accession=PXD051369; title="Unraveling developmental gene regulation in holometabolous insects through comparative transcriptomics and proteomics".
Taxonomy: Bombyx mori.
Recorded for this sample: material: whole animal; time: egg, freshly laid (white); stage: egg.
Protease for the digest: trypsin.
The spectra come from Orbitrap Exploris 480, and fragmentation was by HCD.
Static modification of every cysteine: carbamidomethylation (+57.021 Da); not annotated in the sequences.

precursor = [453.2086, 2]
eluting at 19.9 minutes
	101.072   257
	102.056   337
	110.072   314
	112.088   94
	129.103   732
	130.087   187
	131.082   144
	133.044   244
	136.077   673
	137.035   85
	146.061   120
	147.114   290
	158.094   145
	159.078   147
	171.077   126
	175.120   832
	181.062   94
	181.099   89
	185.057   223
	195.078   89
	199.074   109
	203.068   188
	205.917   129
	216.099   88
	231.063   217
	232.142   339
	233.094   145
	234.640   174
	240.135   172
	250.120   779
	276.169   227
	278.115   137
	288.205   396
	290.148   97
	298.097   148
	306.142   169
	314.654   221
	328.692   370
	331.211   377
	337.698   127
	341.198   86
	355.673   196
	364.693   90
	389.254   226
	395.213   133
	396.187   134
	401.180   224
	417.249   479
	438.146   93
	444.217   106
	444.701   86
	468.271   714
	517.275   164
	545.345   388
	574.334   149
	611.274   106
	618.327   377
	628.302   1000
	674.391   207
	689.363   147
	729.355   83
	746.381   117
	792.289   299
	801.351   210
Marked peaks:
175.120 → y1 +R
232.142 → y2 +G
331.211 → y3 +V
468.271 → y4 +H
234.640 → y4(2+)
628.302 → y5 +C
314.654 → y5(2+)
396.187 → y6(2+) +Y
278.115 → b2 +NY
438.146 → b3 +C
158.094 → y1-NH3
611.274 → y5-NH3
306.142 → y5-NH3(2+)
250.120 → a2
298.097 → int. CH
110.072 → imm. H
112.088 → imm. R-NH3
133.044 → imm. C(cam)
136.077 → imm. Y
Sequences that fit:
* NYCHVGR | 0.99
Modifications: only the fixed ones; Error: +5.8 ppm; Matched intensity: 43%; Species: Bombyx mori; Residues the ladder does not order: none